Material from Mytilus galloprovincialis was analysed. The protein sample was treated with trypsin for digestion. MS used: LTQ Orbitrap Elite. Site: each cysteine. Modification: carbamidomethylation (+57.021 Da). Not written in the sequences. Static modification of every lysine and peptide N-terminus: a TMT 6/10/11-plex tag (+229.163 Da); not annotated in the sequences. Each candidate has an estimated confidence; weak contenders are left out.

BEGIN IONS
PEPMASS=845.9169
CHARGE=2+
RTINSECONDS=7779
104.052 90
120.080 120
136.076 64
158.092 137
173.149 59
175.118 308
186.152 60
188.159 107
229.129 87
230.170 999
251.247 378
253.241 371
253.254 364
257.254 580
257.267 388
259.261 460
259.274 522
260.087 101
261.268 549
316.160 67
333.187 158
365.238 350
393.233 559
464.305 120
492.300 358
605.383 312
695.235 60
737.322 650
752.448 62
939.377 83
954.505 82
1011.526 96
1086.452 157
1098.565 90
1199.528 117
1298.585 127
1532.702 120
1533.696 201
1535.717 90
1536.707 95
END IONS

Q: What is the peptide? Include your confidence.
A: YVLFSDGSMESAR
Confidence in the match: confident

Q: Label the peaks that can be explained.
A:
104.052	immonium M
120.080	immonium F
136.076	immonium Y
158.092	y1-NH3
175.118	y1
229.129	y2-NH3
230.170	cleaved tag
260.087	SDG internal
316.160	y3-NH3
333.187	y3
365.238	a1
393.233	b1
464.305	a2
492.300	b2
605.383	b3
737.322	y7
752.448	b4
939.377	y9
954.505	b6
1011.526	b7
1086.452	y10
1098.565	b8
1199.528	y11
1298.585	y12

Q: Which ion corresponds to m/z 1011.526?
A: What appears at m/z 1011.526 is b7, namely the first 7 residues (YVLFSDG), charge 1+.

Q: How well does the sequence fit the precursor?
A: The theoretical m/z is 845.9190, which gives an error of -2.5 ppm.

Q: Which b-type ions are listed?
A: b1, b2, b3, b4, b6, b7 and b8.